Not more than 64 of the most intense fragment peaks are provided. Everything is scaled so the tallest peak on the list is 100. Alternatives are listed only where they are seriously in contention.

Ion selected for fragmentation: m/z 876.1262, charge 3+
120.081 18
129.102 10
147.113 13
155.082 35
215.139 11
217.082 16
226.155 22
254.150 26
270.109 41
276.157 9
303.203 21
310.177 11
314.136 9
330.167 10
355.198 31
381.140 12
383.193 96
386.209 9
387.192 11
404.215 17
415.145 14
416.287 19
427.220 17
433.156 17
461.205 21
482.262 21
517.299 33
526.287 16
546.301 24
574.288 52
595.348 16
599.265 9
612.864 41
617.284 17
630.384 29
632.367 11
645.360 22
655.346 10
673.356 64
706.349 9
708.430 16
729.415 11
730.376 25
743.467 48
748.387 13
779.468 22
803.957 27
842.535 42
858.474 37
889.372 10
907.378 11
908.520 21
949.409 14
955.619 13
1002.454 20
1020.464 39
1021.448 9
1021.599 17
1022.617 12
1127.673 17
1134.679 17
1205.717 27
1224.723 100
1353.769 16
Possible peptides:
  ITFSGEADQAPGVEPGDIVLLLQEK [0.99]
Mods: none; Calculated mass: 2625.3538 Da; Backbone bonds with an ion: 14 of 24; Protein: DnaJ homolog subfamily A member 2 (DNAJA2, Q5ZIZ7)
Fragment matches: {"1224.723": "y11+", "383.193": "int PGVE", "743.467": "y6+", "842.535": "y7+", "270.109": "int PGD", "612.864": "y11++", "1020.464": "b10+", "517.299": "y4+", "630.384": "y5+", "803.957": "y15++", "254.150": "int PGV", "482.262": "int PGDIV", "1002.454": "b10-H2O+", "120.081": "immonium F", "1127.673": "y10+", "404.215": "y3+", "1353.769": "y12+", "595.348": "int PGDIVL", "955.619": "y8+", "147.113": "y1+", "215.139": "b2+", "387.192": "y3-NH3+", "129.102": "y1-H2O+", "706.349": "b7+", "276.157": "y2+"}
Another precursor seems to contribute: TDSEIALLEGLTVVYK, 2+, precursor 875.98. Ions: b2+ 217.082, y2+ 310.177, b4+ 433.156, y7+ 779.468, y9+ 1021.599, y10+ 1134.679, y11+ 1205.717

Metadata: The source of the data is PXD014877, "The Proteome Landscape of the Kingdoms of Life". Sample conditions: organism: Gallus gallus; fraction: high-pH fraction 7. Proteins were digested with trypsin. Which instrument and fragmentation? Q Exactive and HCD.